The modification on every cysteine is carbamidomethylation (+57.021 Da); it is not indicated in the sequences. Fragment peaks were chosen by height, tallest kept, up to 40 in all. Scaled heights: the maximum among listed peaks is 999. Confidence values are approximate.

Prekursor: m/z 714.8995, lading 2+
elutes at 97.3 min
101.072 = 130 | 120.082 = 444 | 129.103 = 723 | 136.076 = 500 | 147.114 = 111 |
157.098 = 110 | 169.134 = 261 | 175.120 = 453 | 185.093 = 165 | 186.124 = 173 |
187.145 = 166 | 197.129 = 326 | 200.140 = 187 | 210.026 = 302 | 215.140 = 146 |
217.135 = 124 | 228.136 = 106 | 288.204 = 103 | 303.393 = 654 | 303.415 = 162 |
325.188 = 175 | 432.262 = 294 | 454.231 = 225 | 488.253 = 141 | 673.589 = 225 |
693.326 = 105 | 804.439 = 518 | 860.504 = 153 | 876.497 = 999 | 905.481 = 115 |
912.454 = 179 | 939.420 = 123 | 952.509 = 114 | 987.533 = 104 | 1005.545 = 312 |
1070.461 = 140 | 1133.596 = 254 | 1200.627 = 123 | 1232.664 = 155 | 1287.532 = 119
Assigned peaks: 101.072: Imm-Q, 136.076: Imm-Y, 169.134: a2, 175.120: y1, 197.129: b2, 288.204: y2, 325.188: internal-PVQ, 454.231: internal-PVQE, 876.497: y8, 987.533: y9-H2O, 1005.545: y9, 1133.596: y10, 1232.664: y11
Best match: VPVQEPGAISYLR (0.99)
Elemental formula: C65H105N17O19 | Mass error: +5.0 ppm | Explained intensity: 40% | Bond coverage: 6 of 12 | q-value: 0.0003 | Precursor neutral mass: 1427.784 Da | Residues whose order the peaks leave open: V1-P2, P6-Y11

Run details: The biological source of the sample is Drosophila melanogaster. The digesting enzyme was trypsin. For these spectra the fragmentation method was HCD.